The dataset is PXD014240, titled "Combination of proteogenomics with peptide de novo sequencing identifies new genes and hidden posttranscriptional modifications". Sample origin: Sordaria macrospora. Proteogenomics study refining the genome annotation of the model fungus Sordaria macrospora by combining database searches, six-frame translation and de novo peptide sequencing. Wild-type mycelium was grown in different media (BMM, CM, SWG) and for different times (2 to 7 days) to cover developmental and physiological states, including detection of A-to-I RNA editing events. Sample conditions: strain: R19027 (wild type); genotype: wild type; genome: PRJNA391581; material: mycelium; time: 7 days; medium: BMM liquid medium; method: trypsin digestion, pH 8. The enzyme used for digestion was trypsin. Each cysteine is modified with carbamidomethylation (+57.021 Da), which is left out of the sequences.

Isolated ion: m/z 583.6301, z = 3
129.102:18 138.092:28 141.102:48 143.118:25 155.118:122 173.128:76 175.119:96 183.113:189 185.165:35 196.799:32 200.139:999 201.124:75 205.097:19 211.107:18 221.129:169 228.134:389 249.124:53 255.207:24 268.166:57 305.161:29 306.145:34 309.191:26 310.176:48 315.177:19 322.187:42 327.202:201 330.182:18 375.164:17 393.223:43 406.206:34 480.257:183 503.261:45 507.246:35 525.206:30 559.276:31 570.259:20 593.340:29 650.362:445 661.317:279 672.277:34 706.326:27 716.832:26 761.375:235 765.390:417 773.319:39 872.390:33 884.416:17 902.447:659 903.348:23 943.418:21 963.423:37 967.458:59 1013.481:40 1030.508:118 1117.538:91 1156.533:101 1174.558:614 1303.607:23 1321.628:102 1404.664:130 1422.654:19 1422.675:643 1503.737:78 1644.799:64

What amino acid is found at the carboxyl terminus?
R (arginine).

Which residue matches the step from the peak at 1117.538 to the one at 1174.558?
Subtraction gives 57.020, which matches the residue mass of glycine (G) (57.021).

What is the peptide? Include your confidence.
NLVTFGSQHN(+0.98)GISAFR
Confidence in the match: very high, 99%
Other contenders: none close

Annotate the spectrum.
173.128 -> int. VT-CO; 175.119 -> y1+; 183.113 -> int. VT-H2O; 200.139 -> a2+; 201.124 -> int. VT; 205.097 -> int. FG; 211.107 -> b2-NH3+; 221.129 -> int. TF-CO; 228.134 -> b2+; 249.124 -> int. TF; 305.161 -> y2-NH3+; 306.145 -> int. TFG; 309.191 -> b3-H2O+; 310.176 -> b3-NH3+; 322.187 -> y2+; 327.202 -> b3+; 393.223 -> y3+; 480.257 -> y4+; 507.246 -> y9-NH3++; 559.276 -> y10++; 570.259 -> b11-NH3++; 593.340 -> y5+; 650.362 -> y6+; 661.317 -> y12++; 761.375 -> y14++; 765.390 -> y7+; 902.447 -> y8+; 967.458 -> b9-NH3+; 1013.481 -> y9-NH3+; 1030.508 -> y9+; 1117.538 -> y10+; 1156.533 -> b11+; 1174.558 -> y11+; 1303.607 -> y12-H2O+; 1321.628 -> y12+; 1404.664 -> y13-H2O+; 1422.675 -> y13+; 1503.737 -> y14-H2O+

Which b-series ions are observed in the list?
b2, b3 and b11.

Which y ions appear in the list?
y1, y2, y3, y4, y5, y6, y7, y8, y9, y10, y11, y12, y13 and y14.

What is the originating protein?
Palmitoyl-protein thioesterase 1 (SMACR_06304, A0A8S8ZCV6), residues 143 to 158.

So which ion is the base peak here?
Ion: a2+. m/z: 200.139. Corresponds to the first 2 residues (NL), charge 1+, minus CO.